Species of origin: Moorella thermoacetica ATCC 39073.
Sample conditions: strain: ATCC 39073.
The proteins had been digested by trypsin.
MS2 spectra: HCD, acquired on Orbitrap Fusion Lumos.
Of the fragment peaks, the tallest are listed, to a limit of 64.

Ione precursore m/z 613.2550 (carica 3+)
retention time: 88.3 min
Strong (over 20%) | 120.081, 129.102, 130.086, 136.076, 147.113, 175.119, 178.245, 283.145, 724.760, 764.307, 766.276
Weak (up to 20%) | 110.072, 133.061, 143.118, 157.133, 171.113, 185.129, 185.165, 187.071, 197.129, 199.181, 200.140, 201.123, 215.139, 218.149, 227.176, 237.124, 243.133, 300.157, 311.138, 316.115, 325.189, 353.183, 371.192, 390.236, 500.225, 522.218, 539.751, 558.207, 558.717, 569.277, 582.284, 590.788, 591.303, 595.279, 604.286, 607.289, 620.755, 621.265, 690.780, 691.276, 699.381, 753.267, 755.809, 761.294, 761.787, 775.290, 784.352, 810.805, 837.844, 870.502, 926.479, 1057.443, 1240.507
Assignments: 147.11 [y(1) +K] | 218.15 [y(2) +A] | 390.24 [y(4) +TA] | 690.78 [y(13)++] | 764.31 [y(14)++ +F] | 837.84 [y(15)++ +F] | 311.14 [b(2) +YF] | 621.27 [b(4) +FY] | 129.10 [y(1)-H2O] | 130.09 [y(1)-NH3] | 200.14 [y(2)-H2O] | 201.12 [y(2)-NH3] | 755.81 [y(14)-NH3++] | 283.15 [a(2)] | 120.08 [imm. F] | 136.08 [imm. Y] | 691.28 [y(13)++ isotope]
ID: YFFYIGGNDSMDTAAK, carrying a potassium ion in place of a proton (+37.956 Da) at an undetermined site, probability 40%
Measured neutral mass: 1836.743 Da